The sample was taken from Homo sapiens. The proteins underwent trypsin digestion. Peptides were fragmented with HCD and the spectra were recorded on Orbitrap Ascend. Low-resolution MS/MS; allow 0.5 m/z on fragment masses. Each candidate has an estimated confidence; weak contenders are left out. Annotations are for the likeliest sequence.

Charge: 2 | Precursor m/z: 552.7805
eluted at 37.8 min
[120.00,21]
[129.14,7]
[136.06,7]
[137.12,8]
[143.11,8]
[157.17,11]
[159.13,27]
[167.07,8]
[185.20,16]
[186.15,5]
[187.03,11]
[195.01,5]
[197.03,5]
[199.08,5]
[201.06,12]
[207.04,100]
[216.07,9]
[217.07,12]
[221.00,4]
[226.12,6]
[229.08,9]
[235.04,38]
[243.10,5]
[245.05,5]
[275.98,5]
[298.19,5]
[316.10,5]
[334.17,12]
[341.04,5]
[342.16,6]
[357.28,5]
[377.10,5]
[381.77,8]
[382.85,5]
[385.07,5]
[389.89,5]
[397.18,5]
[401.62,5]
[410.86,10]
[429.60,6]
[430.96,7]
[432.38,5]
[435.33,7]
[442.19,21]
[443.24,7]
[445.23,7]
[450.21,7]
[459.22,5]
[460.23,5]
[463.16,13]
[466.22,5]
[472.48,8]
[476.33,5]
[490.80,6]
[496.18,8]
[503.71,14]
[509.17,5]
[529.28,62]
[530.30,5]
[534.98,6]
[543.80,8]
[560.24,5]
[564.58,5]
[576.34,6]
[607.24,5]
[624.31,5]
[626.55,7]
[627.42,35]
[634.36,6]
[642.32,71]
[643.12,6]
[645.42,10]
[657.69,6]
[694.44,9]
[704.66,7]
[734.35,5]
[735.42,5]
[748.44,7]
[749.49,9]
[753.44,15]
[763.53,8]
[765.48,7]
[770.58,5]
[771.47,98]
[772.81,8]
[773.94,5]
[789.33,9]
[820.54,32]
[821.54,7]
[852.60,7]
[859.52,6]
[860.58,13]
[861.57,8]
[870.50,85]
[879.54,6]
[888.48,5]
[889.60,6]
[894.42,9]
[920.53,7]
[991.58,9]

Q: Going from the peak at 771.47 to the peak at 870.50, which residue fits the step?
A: For a gap of 99.03, the match is valine (V), with residue mass 99.07.

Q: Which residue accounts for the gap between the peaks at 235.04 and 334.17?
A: A gap of 99.13 fits valine (V), residue mass 99.07.

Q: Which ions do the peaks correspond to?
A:
185.20,y1 +R[Label:13C(6)15N(4)]
442.19,y4 +GAE
529.28,y5 +S
642.32,y6 +L
771.47,y7 +E
870.50,y8 +V
235.04,b2 +SF
334.17,b3 +V
463.16,b4 +E
576.34,b5 +L
920.53,b9
167.07,y1-H2O
624.31,y6-H2O
753.44,y7-H2O
217.07,b2-H2O
316.10,b3-H2O
445.23,b4-H2O
207.04,a2
543.80,p-H2O 2+
120.00,immonium F
443.24,y4 M+1
530.30,y5 M+1
643.12,y6 M+1

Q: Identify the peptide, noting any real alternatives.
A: SFVELSGAER[Label:13C(6)15N(4)], 0.99

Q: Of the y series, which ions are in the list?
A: y1, y4, y5, y6, y7 and y8.

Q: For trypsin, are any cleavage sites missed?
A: None.